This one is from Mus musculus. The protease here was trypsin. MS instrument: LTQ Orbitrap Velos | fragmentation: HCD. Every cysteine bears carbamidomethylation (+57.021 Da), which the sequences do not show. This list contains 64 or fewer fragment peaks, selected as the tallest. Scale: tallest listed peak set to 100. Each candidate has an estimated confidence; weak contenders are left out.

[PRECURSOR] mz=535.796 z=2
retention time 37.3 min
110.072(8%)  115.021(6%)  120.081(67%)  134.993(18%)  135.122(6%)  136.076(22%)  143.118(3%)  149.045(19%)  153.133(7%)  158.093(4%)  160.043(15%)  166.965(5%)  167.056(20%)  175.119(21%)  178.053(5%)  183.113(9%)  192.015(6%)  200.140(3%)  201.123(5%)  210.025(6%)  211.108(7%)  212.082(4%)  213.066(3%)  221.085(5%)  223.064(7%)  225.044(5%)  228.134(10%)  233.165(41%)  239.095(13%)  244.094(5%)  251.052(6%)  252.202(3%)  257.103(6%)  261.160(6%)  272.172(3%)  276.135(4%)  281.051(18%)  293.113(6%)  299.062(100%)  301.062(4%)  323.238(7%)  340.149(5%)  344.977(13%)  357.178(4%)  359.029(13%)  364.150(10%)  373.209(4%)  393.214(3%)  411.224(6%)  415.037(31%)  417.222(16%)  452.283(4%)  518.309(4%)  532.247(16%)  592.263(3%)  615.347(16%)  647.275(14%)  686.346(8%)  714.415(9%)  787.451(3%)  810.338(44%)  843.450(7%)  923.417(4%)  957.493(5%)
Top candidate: LNEVYEAVK[+6.0201], probable
Share of listed intensity explained: 15%
Cleavages seen: 8 of 8
From protein: Protein polybromo-1 (Pbrm1, Q8BSQ9)
Protein positions: 662-670
Protein's organism: Mus musculus
Assigned peaks: 135.122 is y_1-H2O | 136.076 is imm. Y | 153.133 is y_1 | 200.140 is a_2 | 211.108 is b_2-NH3 | 228.134 is b_2 | 252.202 is y_2 | 323.238 is y_3 | 340.149 is b_3-NH3 | 357.178 is b_3 | 452.283 is y_4 | 615.347 is y_5 | 714.415 is y_6 | 843.450 is y_7 | 957.493 is y_8